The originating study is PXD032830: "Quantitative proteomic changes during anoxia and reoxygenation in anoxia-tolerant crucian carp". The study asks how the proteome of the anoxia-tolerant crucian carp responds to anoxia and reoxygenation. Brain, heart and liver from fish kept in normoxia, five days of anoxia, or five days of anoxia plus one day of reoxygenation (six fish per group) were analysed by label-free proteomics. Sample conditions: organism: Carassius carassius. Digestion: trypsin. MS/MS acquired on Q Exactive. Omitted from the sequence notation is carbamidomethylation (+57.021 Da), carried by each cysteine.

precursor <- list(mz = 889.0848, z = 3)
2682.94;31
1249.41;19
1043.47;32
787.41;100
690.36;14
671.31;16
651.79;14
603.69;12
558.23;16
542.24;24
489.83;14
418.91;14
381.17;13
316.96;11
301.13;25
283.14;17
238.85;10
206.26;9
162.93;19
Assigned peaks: 690.36 [y6+], 787.41 [y7+ +P], 301.13 [b2+ +YH], 558.23 [b4+ +EQ], 671.31 [b5+ +L], 1043.47 [b9+], 283.14 [internal PAN]
ID: YHEQLSVADITNACFEPANQMVK [fairly high, 90%]
Mods: only the fixed ones; Calculated monoisotopic mass: 2664.2312 Da; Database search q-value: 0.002